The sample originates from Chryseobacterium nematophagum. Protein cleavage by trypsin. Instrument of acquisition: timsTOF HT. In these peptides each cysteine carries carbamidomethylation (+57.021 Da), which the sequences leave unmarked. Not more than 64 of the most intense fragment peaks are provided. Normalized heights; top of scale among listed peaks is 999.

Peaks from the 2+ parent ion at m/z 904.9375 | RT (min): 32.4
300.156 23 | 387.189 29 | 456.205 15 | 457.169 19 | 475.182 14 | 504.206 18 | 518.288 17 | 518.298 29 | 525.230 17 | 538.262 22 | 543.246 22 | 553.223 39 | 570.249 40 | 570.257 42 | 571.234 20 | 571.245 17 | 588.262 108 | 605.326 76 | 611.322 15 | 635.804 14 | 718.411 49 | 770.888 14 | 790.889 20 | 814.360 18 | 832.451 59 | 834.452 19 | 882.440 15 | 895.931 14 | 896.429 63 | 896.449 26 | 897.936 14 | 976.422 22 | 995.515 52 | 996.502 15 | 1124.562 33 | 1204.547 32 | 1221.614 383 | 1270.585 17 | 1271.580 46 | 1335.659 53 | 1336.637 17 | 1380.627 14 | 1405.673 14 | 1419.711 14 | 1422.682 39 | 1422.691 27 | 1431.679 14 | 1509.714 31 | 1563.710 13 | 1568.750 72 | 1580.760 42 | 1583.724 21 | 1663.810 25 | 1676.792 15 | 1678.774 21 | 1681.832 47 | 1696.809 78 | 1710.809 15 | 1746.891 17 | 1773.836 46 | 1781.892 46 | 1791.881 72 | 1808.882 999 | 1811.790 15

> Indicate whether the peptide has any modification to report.
No modification to report.

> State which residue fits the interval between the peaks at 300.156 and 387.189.
Observed 87.033, residue mass 87.032, matched to serine (S).

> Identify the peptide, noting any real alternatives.
IDASSNPEYNLSTNVGK 99%

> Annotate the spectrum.
300.156: b3 | 387.189: b4 | 456.205: b5-H2O | 504.206: int(NPEY) | 518.298: y5 | 570.249: b6-H2O | 571.234: b6-NH3 | 588.262: b6 | 605.326: y6 | 718.411: y7 | 790.889: y15^2 | 814.360: b8 | 832.451: y8 | 895.931: precursor-H2O^2 | 896.429: precursor-NH3^2 | 995.515: y9 | 1124.562: y10 | 1204.547: b11 | 1221.614: y11 | 1335.659: y12 | 1405.673: y13-NH3 | 1422.682: y13 | 1509.714: y14 | 1563.710: y15-NH3 | 1580.760: y15 | 1678.774: y16-NH3

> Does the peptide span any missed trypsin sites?
No missed sites.

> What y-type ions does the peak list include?
y5, y6, y7, y8, y9, y10, y11, y12, y13, y14 and y15.

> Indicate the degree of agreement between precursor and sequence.
The error is +0.9 ppm, given a calculated m/z of 904.9367.